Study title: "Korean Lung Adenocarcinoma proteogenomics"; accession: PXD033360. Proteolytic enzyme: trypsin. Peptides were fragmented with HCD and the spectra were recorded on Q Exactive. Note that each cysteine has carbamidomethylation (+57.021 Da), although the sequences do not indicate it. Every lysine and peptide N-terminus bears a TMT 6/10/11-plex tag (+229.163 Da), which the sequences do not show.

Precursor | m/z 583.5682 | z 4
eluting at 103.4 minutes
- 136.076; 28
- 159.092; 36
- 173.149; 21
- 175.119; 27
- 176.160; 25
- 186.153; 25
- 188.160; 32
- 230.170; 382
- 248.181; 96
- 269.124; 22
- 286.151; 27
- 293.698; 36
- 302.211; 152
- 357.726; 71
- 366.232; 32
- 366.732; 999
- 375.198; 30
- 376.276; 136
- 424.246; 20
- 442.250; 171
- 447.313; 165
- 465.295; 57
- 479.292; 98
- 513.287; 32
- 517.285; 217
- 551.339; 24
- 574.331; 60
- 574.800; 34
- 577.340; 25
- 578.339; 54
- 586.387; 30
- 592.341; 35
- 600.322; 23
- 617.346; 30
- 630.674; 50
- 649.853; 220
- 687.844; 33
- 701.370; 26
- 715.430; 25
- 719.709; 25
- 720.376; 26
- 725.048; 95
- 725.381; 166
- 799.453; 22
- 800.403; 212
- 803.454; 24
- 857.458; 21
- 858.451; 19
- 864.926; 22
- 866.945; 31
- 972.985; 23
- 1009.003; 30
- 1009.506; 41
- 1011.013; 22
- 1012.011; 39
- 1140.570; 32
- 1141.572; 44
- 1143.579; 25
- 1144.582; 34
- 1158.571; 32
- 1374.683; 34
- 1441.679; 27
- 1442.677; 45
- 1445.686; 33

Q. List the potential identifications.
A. PDASKPEDWDERAK
Est. probability: 0.99

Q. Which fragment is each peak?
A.
- y1 +K, 376.276
- y2 +A, 447.313
- y3(2+) +R, 302.211
- y4(2+) +E, 366.732
- y5(2+) +D, 424.246
- y6(2+) +W, 517.285
- y7(2+) +D, 574.800
- y9 +PE, 1374.683
- y9(2+), 687.844
- y12(3+) +ASK, 630.674
- b2 +PD, 442.250
- b3 +A, 513.287
- b4 +S, 600.322
- b5(2+) +K, 479.292
- b7(2+) +PE, 592.341
- b8(2+) +D, 649.853
- b10(2+) +WD, 800.403
- b11(2+) +E, 864.926
- y3-NH3, 586.387
- y3-NH3(2+), 293.698
- y4-NH3, 715.430
- y4-H2O(2+), 357.726
- ER internal, 286.151
- W immonium, 159.092
- cleaved tag, 230.170

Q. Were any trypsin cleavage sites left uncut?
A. 1: after R12.